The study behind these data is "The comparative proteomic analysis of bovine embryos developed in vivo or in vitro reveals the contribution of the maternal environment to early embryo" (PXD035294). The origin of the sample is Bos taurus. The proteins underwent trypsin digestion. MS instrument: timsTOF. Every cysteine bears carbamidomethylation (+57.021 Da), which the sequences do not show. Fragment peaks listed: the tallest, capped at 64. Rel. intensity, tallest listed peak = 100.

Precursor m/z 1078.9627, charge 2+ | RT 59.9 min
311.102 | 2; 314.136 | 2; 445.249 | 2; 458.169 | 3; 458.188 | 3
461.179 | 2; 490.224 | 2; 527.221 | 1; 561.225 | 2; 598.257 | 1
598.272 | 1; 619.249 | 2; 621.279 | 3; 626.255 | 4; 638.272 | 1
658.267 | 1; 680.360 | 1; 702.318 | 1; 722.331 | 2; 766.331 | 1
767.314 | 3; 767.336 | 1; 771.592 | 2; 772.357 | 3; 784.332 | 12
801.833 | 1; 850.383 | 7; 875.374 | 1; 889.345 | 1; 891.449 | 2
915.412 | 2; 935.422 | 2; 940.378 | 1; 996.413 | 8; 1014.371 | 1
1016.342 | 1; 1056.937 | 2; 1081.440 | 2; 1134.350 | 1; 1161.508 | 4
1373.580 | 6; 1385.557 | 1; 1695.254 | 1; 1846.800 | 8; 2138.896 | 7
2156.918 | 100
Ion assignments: 445.249 y4, 772.357 y7 +PDD, 935.422 y8 +Y, 1161.508 y10 +PE, 1373.580 y12 +PD, 766.331 y14^2+ +GT, 850.383 y16^2+ +PA, 1846.800 y17 +F, 311.102 b2 +YM[Oxidation], 458.169 b3 +F, 626.255 b5 +PA, 784.332 b7 +GT, 996.413 b9 +PD, 1385.557 b12 +PEY, 658.267 y6-NH3, 915.412 y17-NH3^2+, 2156.918 parent
ID: YM[Oxidation]FPAGTPDPEYPDDNGVR - strong, 90%
PTMs: oxidation on M2 | Elemental formula: C95H133N23O33S | Calculated mass: 2155.9157 Da | Matched intensity: 75% | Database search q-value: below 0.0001 | Neutral mass: 2155.911 Da